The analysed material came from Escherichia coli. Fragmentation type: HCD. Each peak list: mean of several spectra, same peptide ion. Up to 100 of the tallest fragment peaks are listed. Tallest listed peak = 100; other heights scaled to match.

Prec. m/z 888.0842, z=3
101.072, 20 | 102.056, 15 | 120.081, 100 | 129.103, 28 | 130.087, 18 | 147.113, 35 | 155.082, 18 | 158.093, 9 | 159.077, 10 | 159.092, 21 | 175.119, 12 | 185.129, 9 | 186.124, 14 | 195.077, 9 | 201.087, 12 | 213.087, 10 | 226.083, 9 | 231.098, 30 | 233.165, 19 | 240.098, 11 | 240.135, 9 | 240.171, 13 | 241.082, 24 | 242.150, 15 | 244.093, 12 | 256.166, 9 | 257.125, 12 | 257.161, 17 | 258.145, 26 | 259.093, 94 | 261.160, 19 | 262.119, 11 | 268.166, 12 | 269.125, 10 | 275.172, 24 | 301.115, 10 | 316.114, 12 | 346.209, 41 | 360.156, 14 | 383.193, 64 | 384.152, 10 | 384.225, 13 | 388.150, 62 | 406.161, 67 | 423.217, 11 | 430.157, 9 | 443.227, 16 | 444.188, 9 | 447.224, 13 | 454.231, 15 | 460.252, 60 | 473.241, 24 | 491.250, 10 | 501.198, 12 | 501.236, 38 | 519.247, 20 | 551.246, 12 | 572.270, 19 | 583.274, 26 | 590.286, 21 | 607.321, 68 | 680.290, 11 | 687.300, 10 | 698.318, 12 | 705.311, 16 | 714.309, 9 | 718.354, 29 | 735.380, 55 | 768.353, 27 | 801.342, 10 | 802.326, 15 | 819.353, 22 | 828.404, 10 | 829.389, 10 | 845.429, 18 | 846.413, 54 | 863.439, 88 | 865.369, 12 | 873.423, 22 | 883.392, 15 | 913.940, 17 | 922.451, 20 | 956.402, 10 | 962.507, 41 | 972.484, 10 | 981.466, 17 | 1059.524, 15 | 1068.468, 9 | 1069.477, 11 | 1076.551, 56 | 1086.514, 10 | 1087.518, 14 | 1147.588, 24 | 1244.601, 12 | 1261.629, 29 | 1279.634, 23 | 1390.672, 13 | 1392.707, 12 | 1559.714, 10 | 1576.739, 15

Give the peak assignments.
y1 at 147.113; y2 at 275.172; y3 at 346.209; y4 at 460.252; y5 at 607.321; y6 at 735.380; y7 at 863.439; y8 at 962.507; y9 at 1076.551; y10 at 1147.588; y11 at 1261.629; y12 at 1390.672; y14 at 1576.739; y17²⁺ at 922.451; b2 at 259.093; b3 at 406.161; b4 at 519.247; b5 at 590.286; b6 at 705.311; b7 at 819.353; b10 at 1086.514; y1-H2O at 129.103; y1-NH3 at 130.087; y2-H2O at 257.161; y2-NH3 at 258.145; y4-NH3 at 443.227; y6-NH3 at 718.354; y7-NH3 at 846.413; y8-NH3²⁺ at 473.241; y9-NH3 at 1059.524; y11-NH3 at 1244.601; y14-NH3 at 1559.714; y17-NH3²⁺ at 913.940; b2-H2O at 241.082; b3-H2O at 388.150; b4-H2O at 501.236; b5-H2O at 572.270; b6-H2O at 687.300; b7-H2O at 801.342; b7-NH3 at 802.326; b9-NH3 at 956.402; b10-NH3 at 1069.477; a1 at 102.056; a2 at 231.098; a4 at 491.250; int PG at 155.082; int LA at 185.129; int AE at 201.087; int EN-H2O at 226.083; int FL-CO at 233.165; int EN at 244.093; int QQ at 257.125; int FL at 261.160; int FN at 262.119; int PGI at 268.166; int NPG at 269.125; int ADN at 301.115; int DAE at 316.114; int PGID at 383.193; int DNPG at 384.152; int DAEN at 430.157; int FLAD at 447.224; int PGIDA at 454.231; int PGIDAE at 583.274; Imm-Q at 101.072; Imm-F at 120.081

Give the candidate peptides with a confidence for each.
EEFLADNPGIDAENANVQQFNAQK
ID confidence: 0.99

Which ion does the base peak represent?
m/z 120.081 is identified as Imm-F, representing the immonium ion of phenylalanine.